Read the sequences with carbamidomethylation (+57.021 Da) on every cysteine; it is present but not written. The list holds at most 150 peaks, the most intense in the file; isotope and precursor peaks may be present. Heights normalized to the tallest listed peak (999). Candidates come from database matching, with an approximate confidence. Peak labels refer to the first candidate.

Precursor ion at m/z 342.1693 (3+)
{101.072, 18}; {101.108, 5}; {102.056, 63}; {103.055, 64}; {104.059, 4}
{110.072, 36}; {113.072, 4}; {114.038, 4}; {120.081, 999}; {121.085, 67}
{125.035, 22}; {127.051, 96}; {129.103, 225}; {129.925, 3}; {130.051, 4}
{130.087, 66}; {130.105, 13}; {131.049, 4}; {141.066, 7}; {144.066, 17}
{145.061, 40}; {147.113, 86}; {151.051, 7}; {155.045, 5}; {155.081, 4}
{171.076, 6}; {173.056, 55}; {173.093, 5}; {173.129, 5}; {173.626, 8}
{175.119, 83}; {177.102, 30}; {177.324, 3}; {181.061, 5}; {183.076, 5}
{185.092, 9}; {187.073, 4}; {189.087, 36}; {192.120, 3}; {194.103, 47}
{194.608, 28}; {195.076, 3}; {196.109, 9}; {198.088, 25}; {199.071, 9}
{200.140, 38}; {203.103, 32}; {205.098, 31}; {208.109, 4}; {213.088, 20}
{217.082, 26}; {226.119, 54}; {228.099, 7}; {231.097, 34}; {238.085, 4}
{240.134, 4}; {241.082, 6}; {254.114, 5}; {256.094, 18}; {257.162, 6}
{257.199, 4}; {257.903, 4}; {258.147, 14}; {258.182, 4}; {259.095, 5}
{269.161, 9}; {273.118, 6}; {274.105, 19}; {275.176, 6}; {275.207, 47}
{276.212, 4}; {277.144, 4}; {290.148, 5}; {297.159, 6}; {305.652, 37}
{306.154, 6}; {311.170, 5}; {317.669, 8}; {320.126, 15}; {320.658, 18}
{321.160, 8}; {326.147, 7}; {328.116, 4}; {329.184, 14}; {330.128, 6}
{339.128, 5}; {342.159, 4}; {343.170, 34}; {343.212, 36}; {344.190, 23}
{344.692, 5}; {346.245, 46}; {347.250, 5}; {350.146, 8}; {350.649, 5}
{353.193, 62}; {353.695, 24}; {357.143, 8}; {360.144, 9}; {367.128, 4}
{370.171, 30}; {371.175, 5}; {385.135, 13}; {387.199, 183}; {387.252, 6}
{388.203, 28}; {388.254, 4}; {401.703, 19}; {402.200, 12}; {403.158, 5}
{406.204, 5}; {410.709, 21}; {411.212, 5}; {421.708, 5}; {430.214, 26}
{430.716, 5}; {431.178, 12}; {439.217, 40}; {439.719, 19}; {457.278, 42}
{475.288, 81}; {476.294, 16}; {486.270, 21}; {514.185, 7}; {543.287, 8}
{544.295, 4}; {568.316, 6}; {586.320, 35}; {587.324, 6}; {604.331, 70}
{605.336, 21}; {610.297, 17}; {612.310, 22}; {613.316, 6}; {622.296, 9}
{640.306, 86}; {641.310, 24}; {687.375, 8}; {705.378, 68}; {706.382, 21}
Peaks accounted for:
y1 +K 147.113
y2 +K 275.207
y3 +A 346.245
y3++ 173.626
y4 +E 475.288
y5 +E 604.331
y6 +T 705.378
y6++ 353.193
y7++ +D 410.709
y8++ +G 439.217
b2 +FG 205.098
b3 +D 320.126
y1-H2O 129.103
y1-NH3 130.087
y2-H2O 257.199
y2-NH3 258.182
y4-H2O 457.278
y5-H2O 586.320
y6-H2O++ 344.190
y7-H2O++ 401.703
y8-H2O++ 430.214
b4-H2O 403.158
a2 177.102
internal GD-CO 145.061
internal GD 173.056
internal DT-CO 189.087
internal DT-H2O 199.071
internal AK 200.140
internal TE-CO 203.103
internal TE-H2O 213.088
internal DT 217.082
internal TE 231.097
internal EE-H2O 241.082
internal GDT-H2O 256.094
internal EE 259.095
internal GDT 274.105
internal EAK-H2O 311.170
internal EAK 329.184
internal EEA 330.128
internal TEE 360.144
internal TEEA 431.178
Imm-K 101.108
Imm-E 102.056
Imm-F 120.081
Imm-F isotope 121.085
y2 isotope 276.212
y6-H2O++ isotope 344.692
y3 isotope 347.250
y6++ isotope 353.695
y7++ isotope 411.212
y8-H2O++ isotope 430.716
y8++ isotope 439.719
y4 isotope 476.294
y5-H2O isotope 587.324
y5 isotope 605.336
y6 isotope 706.382
Best hit: FGDTEEAKK
Confidence in the match: 99%
Competing matches: none close
Mods: none | Formula: C44H69N11O17 | Calculated mass: 1023.4873 Da | Error: -1.2 ppm | Bond coverage: 8 of 8 | Source protein: Alpha-1-antitrypsin (SERPINA1, P01009)

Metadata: The sample comes from Homo sapiens. Experimental condition: material: serum. Fragmented by HCD.